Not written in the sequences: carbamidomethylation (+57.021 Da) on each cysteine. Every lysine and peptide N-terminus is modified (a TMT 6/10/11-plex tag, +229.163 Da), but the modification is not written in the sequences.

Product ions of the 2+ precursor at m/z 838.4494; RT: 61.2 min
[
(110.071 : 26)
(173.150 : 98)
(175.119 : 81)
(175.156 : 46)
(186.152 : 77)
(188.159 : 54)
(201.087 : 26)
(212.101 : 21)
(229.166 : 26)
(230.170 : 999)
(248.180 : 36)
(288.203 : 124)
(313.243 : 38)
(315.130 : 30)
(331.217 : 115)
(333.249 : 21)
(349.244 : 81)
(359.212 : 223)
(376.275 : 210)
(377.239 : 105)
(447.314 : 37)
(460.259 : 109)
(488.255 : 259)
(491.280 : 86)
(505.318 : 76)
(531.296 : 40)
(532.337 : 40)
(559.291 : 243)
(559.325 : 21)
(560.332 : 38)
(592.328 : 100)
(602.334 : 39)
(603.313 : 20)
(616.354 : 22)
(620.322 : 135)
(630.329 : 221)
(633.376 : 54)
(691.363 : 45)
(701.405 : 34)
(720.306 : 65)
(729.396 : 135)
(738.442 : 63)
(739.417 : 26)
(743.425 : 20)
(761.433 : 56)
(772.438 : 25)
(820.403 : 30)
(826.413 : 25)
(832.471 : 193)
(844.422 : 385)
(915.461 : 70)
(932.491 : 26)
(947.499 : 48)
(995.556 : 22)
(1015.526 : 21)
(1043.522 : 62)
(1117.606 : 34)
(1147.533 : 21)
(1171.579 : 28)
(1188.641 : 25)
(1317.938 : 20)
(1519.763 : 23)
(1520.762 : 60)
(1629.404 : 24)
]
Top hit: EEAAVDAQQQ[Deamidated]K (firm)
Mods: deamidation on Q10
Elemental formula: C65[13C]8H120N16[15N]2O26
Backbone bonds with an ion: 10 of 10
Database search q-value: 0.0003
Protein match: Plectin (PLEC, Q15149)
Taxon: Homo sapiens
Observed mass: 1674.884 Da
Matched peaks: int. EA 201.087; cleaved tag 230.170; int. DAQ 315.130; a1 331.217; b1 359.212; y1 376.275; a2 460.259; b2 488.255; y2 505.318; a3 531.296; b3 559.291; a4 602.334; y3-17 616.354; b4 630.329; y3 633.376; a5 701.405; b5 729.396; y4-18 743.425; y4 761.433; b6-18 826.413; y5 832.471; b6 844.422; b7 915.461; y6 947.499; a8 1015.526; b8 1043.522; y8 1117.606; b9 1171.579; y9 1188.641

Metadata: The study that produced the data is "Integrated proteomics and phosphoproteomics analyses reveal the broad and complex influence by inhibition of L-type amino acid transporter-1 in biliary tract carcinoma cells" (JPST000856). The analysed material came from Homo sapiens. Experimental condition: strain: HuCCT1; material: biliary tract cancer cells; extract: whole proteome. Digestion: trypsin. The instrument used was Q Exactive.